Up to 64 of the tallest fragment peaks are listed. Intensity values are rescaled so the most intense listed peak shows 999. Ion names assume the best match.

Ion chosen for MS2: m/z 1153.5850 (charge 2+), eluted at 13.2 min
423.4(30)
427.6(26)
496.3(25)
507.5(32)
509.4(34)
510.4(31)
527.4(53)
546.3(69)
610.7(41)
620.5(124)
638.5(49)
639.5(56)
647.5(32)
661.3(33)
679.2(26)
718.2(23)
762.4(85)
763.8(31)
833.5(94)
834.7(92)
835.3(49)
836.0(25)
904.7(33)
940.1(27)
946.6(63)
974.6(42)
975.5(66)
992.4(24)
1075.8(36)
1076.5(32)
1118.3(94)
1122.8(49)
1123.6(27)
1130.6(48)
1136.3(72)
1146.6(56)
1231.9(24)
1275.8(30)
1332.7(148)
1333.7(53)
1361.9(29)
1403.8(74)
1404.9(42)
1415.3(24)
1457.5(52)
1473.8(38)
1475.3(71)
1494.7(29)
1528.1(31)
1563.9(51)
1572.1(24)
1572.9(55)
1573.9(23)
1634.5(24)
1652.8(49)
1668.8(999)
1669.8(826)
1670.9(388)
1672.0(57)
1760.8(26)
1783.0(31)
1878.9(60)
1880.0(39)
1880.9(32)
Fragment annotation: 1668.8 = y16, 1669.8 = y16 13C, 1332.7 = y12, 620.5 = b6-H2O, 833.5 = y7, 762.4 = y6, 1403.8 = y13, 546.3 = y4, 946.6 = y8, 1878.9 = y18, 1146.6 = y10, 1333.7 = y12 13C, 1404.9 = y13 13C, 974.6 = b10, 1880.0 = y18 13C, 1473.8 = b15, 661.3 = y5, 507.5 = b5-H2O, 1275.8 = y11, 940.1 = y18++
Putative peptide: VLSQPIPPAAGEAELATDQQDR
ID confidence: 0.99
Modified residues: none; Calculated mass: 2305.1550 Da; Mass error: +0.2 ppm; Explained intensity: 58%; Neutral mass: 2305.155 Da

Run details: Digested with trypsin. For these measurements the instrument was LTQ Orbitrap Elite. The fragment scans are low resolution (about ±0.5 m/z).